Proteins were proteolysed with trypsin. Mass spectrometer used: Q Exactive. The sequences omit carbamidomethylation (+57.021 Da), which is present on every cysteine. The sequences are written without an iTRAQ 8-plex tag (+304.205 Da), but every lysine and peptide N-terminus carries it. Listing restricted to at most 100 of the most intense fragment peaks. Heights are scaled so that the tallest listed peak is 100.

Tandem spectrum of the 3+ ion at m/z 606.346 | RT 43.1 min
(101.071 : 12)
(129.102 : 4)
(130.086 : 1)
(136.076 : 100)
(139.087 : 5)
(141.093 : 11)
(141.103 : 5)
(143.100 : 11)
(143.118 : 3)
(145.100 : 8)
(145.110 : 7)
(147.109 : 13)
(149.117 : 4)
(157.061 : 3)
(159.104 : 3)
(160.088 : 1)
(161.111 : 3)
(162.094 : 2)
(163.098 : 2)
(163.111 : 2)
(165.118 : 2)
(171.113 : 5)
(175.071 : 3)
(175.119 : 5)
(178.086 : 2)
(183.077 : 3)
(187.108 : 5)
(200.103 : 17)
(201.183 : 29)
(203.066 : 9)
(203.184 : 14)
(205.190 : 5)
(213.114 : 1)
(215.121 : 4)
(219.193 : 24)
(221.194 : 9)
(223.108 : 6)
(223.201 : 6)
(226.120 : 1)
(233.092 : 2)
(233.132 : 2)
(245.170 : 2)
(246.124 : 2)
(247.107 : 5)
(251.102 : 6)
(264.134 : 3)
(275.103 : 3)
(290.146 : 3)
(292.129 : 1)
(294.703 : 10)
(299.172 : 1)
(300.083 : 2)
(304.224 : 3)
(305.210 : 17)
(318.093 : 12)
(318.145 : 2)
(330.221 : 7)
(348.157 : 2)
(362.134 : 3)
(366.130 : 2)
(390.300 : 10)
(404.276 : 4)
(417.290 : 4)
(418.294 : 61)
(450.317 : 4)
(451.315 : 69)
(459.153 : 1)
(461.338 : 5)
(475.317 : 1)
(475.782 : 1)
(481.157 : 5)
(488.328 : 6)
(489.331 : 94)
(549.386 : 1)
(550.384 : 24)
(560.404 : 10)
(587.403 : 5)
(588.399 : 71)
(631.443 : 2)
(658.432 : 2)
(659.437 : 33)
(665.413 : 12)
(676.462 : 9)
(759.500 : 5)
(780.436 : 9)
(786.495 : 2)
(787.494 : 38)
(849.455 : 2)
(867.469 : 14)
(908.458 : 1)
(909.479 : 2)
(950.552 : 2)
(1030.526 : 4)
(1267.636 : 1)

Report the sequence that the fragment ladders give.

The precursor appears at m/z 606.346 with charge 3+; its neutral mass is 1816.016 Da.

y series | from C-terminus | start H2O + H+ (19.018):
y1 451.315: +432.297 = K(+304.21)
y2 550.384: +99.069 = V
y3 665.413: +115.029 = D
y4 780.436: +115.023 = D
y5 867.469: +87.033 = S
y6 1030.526: +163.057 = Y
End of the y ladder to MH+: 786.50 = a stretch of undetermined residues

The b ions, taken from the N-terminus, build up from a proton (1.007):
b1 418.294: +417.287 = L/I with the terminal +304.21
b2 489.331: +71.037 = A
b3 588.399: +99.068 = V
b4 659.437: +71.038 = A
b5 787.494: +128.057 = Q
b6 950.552: +163.058 = Y
b 1267.636: +317.084 = a stretch of undetermined residues
Remaining mass between the last b ion and MH+ - H2O: 531.38 = a gap that fits K(+304.21) + V (order open)

The peptide matched here is IAVAQYSDDVK; its mass is calculated as 1816.019 Da. These steps cannot tell L from I.

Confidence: 0.99
Annotated peaks: imm(Q) (101.071) | imm(Y) (136.076) | int. AV-CO (143.118) | int. AV (171.113) | int. SD-CO (175.071) | int. AQ (200.103) | int. SD (203.066) | int. YS-CO (223.108) | int. YS-H2O (233.092) | int. YS (251.102) | int. QY-CO (264.134) | int. QY (292.129) | int. VAQ (299.172) | int. SDD-H2O (300.083) | tag ion (305.210) | int. SDD (318.093) | int. YSD (366.130) | a1 (390.300) | b1 (418.294) | y1 (451.315) | a2 (461.338) | int. YSDD (481.157) | b2 (489.331) | y2 (550.384) | a3 (560.404) | b3 (588.399) | a4 (631.443) | b4 (659.437) | y3 (665.413) | a5 (759.500) | y4 (780.436) | b5 (787.494) | y5-H2O (849.455) | y5 (867.469) | b6 (950.552) | y6 (1030.526) | b9 (1267.636)